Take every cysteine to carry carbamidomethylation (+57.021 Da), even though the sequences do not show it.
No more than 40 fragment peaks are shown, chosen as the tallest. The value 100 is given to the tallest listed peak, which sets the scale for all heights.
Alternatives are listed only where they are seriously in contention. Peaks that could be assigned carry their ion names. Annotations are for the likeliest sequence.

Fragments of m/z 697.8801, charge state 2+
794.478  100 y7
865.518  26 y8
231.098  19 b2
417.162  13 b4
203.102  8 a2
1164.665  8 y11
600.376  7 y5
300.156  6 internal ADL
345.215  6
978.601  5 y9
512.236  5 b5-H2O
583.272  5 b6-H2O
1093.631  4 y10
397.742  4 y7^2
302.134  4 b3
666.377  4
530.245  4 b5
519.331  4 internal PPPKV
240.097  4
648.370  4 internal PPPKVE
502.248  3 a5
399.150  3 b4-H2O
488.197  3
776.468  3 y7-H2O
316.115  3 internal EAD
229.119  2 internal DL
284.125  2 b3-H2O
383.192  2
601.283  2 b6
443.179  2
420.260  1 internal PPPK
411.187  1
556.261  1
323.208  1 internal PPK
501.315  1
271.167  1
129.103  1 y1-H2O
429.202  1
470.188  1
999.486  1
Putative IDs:
1. TEADLAPPPKVEK	0.99
PTMs: none
Chemical formula: C62H103N15O21
Precursor error: +0.3 ppm
Cleavages seen: 6 of 12
Protein match: Probable glutamine--tRNA ligase (LOC113508384, A0A7E5X451)
Protein positions: 181-193
Protein's organism: Trichoplusia ni
Observed mass: 1393.746 Da
Order taken from the database: T1-E2, P9-K13

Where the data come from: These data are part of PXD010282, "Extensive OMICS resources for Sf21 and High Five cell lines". The study's record names Spodoptera frugiperda and Trichoplusia ni. Sample conditions: strain: High Five; material: cells; extract: tryptic peptides, high pH reversed-phase prefractionated; method: MaxQuant Andromeda peak list, HCD FTMS. Cleaved with trypsin. Fragment peaks have been charge-reduced to 1+ wherever their charge could be determined.